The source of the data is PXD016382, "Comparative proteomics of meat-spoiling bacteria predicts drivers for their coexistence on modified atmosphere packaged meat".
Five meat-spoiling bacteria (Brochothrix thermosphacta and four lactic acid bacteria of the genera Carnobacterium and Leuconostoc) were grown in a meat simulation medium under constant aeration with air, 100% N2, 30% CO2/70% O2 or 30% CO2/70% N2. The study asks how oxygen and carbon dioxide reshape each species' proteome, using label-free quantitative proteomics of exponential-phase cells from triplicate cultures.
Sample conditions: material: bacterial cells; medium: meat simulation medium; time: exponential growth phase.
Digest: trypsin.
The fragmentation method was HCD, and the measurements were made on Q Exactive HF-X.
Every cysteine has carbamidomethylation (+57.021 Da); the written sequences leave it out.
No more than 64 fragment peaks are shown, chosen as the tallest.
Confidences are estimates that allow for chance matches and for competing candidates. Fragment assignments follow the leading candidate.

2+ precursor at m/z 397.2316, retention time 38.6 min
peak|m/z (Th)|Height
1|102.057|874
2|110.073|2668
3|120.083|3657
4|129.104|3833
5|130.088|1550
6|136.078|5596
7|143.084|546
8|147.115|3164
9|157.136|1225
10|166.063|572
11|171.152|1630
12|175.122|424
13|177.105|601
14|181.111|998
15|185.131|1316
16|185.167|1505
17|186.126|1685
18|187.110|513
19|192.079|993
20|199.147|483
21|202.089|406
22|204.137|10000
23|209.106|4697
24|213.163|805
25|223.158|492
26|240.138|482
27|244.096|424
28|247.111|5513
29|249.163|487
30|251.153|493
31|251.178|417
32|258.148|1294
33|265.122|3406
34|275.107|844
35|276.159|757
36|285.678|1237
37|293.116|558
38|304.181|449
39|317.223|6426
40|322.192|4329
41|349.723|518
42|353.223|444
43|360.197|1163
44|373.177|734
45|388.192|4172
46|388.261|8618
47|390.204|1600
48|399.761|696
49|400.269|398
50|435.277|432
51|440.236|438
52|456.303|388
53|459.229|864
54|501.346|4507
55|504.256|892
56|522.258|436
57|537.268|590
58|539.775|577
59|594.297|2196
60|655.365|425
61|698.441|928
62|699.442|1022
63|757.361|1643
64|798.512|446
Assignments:
y1	147.115
y2	204.137
y3	317.223
y4	388.261
y5	501.346
y5 2+	251.178
b2	293.116
y1-H2O	129.104
y1-NH3	130.088
y2-H2O	186.126
y2-NH3	187.110
b2-H2O	275.107
b3-H2O	388.192
b4-H2O	459.229
a1	102.057
a2	265.122
imm. Y	136.078
Suggested sequence: EYLALGK
Match probability: 0.99
Mods: none
Chemical formula: C37H60N8O11
Precursor error: +13.2 ppm
Bond coverage: 5 of 6
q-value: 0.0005
Measured neutral mass: 792.449 Da
Probably mixed in: LAHLYGFNEK (3+), giving b2 185.131, y2 276.159, b3 322.192, y3 390.204, b4 435.277, y5 594.297, b6 655.365, y6 757.361